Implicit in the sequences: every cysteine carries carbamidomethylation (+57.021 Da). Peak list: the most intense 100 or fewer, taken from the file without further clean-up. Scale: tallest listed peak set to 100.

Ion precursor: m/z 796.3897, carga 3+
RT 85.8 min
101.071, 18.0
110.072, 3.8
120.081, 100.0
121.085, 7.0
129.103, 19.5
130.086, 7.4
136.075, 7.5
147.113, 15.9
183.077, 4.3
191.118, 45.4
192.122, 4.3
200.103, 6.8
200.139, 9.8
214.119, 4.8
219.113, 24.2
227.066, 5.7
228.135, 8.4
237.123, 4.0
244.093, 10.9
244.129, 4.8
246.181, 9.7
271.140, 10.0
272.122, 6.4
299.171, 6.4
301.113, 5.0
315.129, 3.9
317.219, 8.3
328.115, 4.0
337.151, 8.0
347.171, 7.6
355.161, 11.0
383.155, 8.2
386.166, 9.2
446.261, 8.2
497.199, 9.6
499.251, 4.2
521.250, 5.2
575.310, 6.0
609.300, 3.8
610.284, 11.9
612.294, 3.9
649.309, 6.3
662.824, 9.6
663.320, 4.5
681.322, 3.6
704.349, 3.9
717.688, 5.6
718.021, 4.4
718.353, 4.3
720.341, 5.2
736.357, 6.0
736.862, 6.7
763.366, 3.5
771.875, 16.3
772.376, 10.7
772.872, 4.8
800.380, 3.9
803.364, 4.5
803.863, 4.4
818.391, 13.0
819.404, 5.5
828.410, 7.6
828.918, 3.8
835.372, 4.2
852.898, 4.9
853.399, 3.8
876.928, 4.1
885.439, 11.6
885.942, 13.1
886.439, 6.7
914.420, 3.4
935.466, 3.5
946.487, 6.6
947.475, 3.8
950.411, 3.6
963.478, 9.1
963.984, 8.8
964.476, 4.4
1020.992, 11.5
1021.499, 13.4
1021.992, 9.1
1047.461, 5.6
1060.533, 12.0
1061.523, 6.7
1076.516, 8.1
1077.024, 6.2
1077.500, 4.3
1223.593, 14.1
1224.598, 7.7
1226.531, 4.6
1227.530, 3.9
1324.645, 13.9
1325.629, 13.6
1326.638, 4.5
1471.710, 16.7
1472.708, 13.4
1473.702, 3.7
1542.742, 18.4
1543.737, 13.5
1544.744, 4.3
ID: FAQN[+0.9840]GVNIAFTYNKNEEEAVK (confidence 0.95)
Neutral mass: 2386.147 Da
Fragment ions:
immonium F 120.081
a_2+ 191.118
b_2+ 219.113
y_1-H2O+ 129.103
y_13+ 1542.742
immonium Q 101.071
y_12+ 1471.710
y_13++ 771.875
y_1+ 147.113
y_10+ 1223.593
y_11+ 1324.645
y_13+ isotope 1543.737
y_18++ isotope 1021.499
y_12+ isotope 1472.708
y_15++ isotope 885.942
y_7+ 818.391
y_9+ 1060.533
y_15++ 885.439
y_18++ 1020.992
int(QN[+0.9840]) 244.093
y_13++ isotope 772.376
int(GVN) 271.140
int(NI-CO) 200.139
y_2+ 246.181
y_11++ 662.824
int(N[+0.9840]GVN) 386.166
y_17++ 963.478
y_18++ 2nd isotope 1021.992
y_17++ isotope 963.984
int(NI) 228.135
y_3+ 317.219
y_4+ 446.261
y_19-NH3++ 1076.516
y_10+ isotope 1224.598
y_14++ 828.410
b_3+ 347.171
immonium Y 136.075
y_1-NH3+ 130.086
immonium F isotope 121.085
int(AQ) 200.103
y_12++ isotope 736.862
y_15++ 2nd isotope 886.439
y_8+ 946.487
int(N[+0.9840]GV) 272.122
int(NIA) 299.171
y_19-NH3++ isotope 1077.024
y_12++ 736.357
y_5+ 575.310
int(QN[+0.9840]G) 301.113
int(VN) 214.119
y_13++ 2nd isotope 772.872
y_11++ isotope 663.320
a_2+ isotope 192.122
y_13+ 2nd isotope 1544.744
y_15-NH3++ 876.928
y_6+ 704.349
y_7-H2O+ 800.380
y_10++ 612.294
int(AQN[+0.9840]) 315.129
y_14++ isotope 828.918
y_12+ 2nd isotope 1473.702
y_13-NH3++ 763.366

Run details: Source species: Helicobacter cinaedi CCUG 18818 = ATCC BAA-847. Recorded for this sample: strain: ATCC BAA-847. Cleaved with trypsin. For these measurements the instrument was Q Exactive HF.